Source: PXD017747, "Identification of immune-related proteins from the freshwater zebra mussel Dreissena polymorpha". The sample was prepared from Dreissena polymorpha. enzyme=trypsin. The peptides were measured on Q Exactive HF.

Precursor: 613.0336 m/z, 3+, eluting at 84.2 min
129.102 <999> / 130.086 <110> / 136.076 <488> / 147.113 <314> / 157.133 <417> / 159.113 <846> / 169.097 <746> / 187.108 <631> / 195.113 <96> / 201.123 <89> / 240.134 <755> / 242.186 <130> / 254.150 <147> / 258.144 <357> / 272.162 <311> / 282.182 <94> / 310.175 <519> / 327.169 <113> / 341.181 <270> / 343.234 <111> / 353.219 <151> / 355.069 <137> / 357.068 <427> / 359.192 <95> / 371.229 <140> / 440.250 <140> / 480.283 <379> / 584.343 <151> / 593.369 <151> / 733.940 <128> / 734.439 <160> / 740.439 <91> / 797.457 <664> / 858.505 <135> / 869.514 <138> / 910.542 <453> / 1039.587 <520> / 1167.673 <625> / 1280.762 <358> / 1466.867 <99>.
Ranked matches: {"VSAISVIKELGFLGLYK": 0.99}
Mods: none
Elemental formula: C88H145N19O23
Theoretical neutral mass: 1836.0761 Da
Intensity explained: 87%
Backbone bonds with an ion: 14 of 16
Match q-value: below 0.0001
Protein: EF-hand domain-containing protein (DPMN_031890, A0A9D4RIF1)
Location: 503-519
Protein's organism: Dreissena polymorpha
Peak labels:
| m/z | ion |
|---|---|
| 129.102 | y(1)-H2O |
| 130.086 | y(1)-NH3 |
| 136.076 | immonium Y |
| 147.113 | y(1) |
| 159.113 | a(2) |
| 169.097 | b(2)-H2O |
| 187.108 | b(2) |
| 201.123 | internal IS |
| 240.134 | b(3)-H2O |
| 242.186 | internal IK |
| 254.150 | internal SAI-H2O |
| 258.144 | b(3) |
| 272.162 | internal SAI |
| 310.175 | y(2) |
| 343.234 | a(4) |
| 353.219 | b(4)-H2O |
| 359.192 | internal SAIS |
| 371.229 | b(4) |
| 440.250 | b(5)-H2O |
| 480.283 | y(4) |
| 584.343 | y(10)^2+ |
| 593.369 | y(5) |
| 733.940 | y(13)^2+ |
| 734.439 | y(13)^2+ iso1 |
| 740.439 | y(6) |
| 797.457 | y(7) |
| 869.514 | y(16)^2+ |
| 910.542 | y(8) |
| 1039.587 | y(9) |
| 1167.673 | y(10) |
| 1280.762 | y(11) |
| 1466.867 | y(13) |